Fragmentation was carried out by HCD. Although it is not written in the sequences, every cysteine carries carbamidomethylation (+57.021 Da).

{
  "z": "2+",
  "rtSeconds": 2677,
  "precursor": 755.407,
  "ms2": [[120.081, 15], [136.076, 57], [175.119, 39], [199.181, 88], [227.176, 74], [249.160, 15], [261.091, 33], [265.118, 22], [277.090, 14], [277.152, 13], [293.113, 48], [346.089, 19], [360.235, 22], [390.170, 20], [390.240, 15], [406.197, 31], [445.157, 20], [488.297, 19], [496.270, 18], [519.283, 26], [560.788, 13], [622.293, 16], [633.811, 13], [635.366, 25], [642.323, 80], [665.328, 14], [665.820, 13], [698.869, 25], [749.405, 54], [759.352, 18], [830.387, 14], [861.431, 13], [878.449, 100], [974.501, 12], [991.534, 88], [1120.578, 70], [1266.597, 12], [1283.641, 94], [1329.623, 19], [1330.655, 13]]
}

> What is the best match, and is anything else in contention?
ILYELENFQGKR, probability 99%

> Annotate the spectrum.
immonium F = 120.081, immonium Y = 136.076, y1 = 175.119, a2 = 199.181, b2 = 227.176, YE-CO internal = 265.118, YE internal = 293.113, y3 = 360.235, b3 = 390.240, LYE internal = 406.197, y4 = 488.297, y8++ = 496.270, b4 = 519.283, y9++ = 560.788, y10-NH3++ = 633.811, y5 = 635.366, y10++ = 642.323, y11++ = 698.869, y6 = 749.405, y7-NH3 = 861.431, y7 = 878.449, y8-NH3 = 974.501, y8 = 991.534, y9 = 1120.578, y10 = 1283.641

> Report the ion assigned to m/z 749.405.
The ion observed at m/z 749.405 is y6. It represents the last 6 residues (NFQGKR), charge 1+.

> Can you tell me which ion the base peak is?
Assignment for m/z 878.449: y7, i.e. the last 7 residues (ENFQGKR), charge 1+.

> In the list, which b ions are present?
b2, b3 and b4.

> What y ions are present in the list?
y1, y3, y4, y5, y6, y7, y8, y9, y10 and y11.